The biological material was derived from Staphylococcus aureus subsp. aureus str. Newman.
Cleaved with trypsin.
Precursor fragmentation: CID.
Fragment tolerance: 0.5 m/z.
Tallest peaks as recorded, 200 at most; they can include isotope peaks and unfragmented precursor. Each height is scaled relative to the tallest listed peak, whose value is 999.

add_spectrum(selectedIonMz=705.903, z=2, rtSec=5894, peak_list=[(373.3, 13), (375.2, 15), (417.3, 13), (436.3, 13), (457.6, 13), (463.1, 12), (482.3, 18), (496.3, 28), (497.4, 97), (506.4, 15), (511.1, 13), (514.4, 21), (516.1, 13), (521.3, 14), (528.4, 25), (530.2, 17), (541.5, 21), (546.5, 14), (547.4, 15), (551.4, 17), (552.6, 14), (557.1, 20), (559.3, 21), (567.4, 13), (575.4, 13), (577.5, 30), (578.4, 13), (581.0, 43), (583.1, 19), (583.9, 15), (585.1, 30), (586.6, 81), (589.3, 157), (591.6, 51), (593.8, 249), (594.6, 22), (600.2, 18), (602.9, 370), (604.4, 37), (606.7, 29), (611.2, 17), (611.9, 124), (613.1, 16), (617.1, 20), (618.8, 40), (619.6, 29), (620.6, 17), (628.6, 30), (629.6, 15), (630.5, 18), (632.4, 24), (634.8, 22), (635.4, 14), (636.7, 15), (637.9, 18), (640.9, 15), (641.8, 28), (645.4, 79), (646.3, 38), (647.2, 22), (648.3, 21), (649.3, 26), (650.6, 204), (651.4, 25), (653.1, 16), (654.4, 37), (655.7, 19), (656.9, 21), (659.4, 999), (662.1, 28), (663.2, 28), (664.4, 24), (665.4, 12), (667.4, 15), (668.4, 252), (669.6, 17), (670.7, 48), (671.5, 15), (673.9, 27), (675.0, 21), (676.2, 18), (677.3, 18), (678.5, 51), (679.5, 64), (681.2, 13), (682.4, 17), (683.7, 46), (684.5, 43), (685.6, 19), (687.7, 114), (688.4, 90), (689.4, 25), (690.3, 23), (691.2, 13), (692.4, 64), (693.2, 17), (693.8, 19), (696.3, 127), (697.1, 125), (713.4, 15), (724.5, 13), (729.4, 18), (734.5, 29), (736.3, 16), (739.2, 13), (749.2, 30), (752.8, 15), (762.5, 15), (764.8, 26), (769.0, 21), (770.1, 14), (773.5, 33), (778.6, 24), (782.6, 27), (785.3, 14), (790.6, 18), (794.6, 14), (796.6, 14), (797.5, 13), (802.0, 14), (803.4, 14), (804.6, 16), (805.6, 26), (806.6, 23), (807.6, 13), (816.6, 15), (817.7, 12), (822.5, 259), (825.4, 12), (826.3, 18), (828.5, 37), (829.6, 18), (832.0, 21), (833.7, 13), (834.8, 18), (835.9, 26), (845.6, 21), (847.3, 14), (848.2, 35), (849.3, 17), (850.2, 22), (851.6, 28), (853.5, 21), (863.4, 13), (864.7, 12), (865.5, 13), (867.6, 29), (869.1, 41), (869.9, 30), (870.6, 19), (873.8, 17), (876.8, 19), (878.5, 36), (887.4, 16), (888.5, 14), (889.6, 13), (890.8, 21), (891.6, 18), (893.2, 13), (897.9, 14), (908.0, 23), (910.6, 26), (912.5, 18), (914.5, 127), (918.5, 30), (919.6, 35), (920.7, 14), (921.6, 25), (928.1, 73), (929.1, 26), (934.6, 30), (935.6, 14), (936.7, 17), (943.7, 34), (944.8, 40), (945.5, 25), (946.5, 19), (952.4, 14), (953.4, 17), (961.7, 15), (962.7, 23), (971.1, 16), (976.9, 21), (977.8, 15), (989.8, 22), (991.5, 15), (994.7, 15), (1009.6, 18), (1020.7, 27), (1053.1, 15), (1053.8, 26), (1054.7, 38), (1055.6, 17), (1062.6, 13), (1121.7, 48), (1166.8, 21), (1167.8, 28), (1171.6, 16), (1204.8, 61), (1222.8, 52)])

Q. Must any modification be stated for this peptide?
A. No, none.

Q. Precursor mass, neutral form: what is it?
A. A neutral mass of 1409.791 Da follows from (m/z − 1.00728) × 2.

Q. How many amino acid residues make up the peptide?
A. Number of residues: 13.

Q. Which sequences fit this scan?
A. RLNLPDLPTTTIG
Probability: 0.99
Could also be: none

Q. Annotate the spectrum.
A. b12-H2O++ = 659.4 | b11-H2O++ = 602.9 | b7+ = 822.5 | b12++ = 668.4 | y6+ = 589.3 | y9+ = 914.5 | b11++ = 611.9 | b4+ = 497.4 | b6-NH3+ = 692.4 | b11+ = 1222.8 | b10+ = 1121.7 | b8+ = 919.6 | b5-NH3+ = 577.5 | b9+ = 1020.7 | b8+ isotope = 920.7 | b5-NH3+ isotope = 578.4

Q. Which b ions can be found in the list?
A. b4, b7, b8, b9, b10, b11 and b12.

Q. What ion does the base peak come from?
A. The ion observed at m/z 659.4 is b12-H2O++. It represents the first 12 residues (RLNLPDLPTTTI), charge 2+ after loss of water.